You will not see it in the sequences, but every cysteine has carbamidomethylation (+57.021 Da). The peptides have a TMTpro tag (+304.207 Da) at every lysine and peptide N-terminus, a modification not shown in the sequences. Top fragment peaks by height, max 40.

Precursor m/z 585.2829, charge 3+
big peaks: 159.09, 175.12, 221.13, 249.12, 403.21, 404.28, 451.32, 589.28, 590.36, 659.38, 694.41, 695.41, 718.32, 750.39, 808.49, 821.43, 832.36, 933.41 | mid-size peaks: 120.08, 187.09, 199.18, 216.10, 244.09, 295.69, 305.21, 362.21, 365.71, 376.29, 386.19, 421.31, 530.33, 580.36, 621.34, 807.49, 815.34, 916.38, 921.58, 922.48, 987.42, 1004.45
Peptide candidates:
1. VWCATNEGEPMR | 99%
Mods: only the fixed ones | Molecular formula: C68[13C]7H117N19[15N]2O23S2 | Observed mass: 1752.827 Da
Labelled peaks: 159.09 [W immonium]; 175.12 [y1]; 216.10 [internal TN]; 244.09 [internal NE]; 305.21 [whole tag]; 376.29 [a1]; 386.19 [y3-NH3]; 403.21 [y3]; 404.28 [b1]; 589.28 [y5]; 590.36 [b2]; 718.32 [y6]; 750.39 [b3]; 815.34 [y7-NH3]; 821.43 [b4]; 832.36 [y7]; 916.38 [y8-NH3]; 922.48 [b5]; 933.41 [y8]; 987.42 [y9-NH3]; 1004.45 [y9]

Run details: Species of origin: Mus musculus. Recorded for this sample: extract: streptavidin-enriched biotinylated proteins; fraction: fraction 5. Proteolysis: trypsin. Fragmentation | HCD.